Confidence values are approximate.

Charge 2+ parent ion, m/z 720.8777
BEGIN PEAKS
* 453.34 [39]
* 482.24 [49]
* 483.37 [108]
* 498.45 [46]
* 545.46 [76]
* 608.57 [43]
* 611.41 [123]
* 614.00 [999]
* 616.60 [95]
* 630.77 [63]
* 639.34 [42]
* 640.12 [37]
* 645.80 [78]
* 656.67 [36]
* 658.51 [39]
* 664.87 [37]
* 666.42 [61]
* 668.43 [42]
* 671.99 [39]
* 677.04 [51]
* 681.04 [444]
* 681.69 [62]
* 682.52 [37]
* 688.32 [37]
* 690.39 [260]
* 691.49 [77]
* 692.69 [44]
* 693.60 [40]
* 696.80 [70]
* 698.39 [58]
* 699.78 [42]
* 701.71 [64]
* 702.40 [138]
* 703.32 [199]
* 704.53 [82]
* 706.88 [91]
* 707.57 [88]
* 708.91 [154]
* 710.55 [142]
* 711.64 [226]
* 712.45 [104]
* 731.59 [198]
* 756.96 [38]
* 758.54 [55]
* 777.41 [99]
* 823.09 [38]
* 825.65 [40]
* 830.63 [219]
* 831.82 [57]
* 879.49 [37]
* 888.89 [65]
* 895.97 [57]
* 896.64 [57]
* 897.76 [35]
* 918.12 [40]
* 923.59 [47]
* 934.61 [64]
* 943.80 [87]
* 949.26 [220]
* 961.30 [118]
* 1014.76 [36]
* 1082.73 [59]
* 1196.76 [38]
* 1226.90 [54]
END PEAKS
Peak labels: 545.46 [y4], 616.60 [y5], 731.59 [y6], 830.63 [y7], 943.80 [y8], 1014.76 [y9], 1226.90 [y11], 614.00 [y11²⁺], 498.45 [b5], 611.41 [b6], 710.55 [b7], 825.65 [b8], 896.64 [b9], 1082.73 [b10], 831.82 [y7 13C], 897.76 [b9 13C]
Rank 1: VDPDALVDAWLAR
ID confidence: 99%
Modified residues: none
Chemical formula: C65H101N17O20
Calculated monoisotopic mass: 1439.7409 Da
Error: -0.0 ppm
Bonds covered: 8 of 12
Order not fixed by the main ion series: V1-D2, P3-D4, L11-R13

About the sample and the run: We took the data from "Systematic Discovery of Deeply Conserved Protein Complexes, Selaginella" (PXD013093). organism=Selaginella moellendorffii. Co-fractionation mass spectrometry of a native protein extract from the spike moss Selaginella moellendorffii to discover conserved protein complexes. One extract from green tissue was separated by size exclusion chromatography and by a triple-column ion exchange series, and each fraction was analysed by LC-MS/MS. The sample: run type: fraction series; material: green tissue; extract: native protein extract, size exclusion chromatography; fraction: SEC fraction 12. Digest: trypsin. For these measurements the instrument was Orbitrap Fusion Lumos. Fragments were measured at unit resolution, so match them within 0.5 m/z.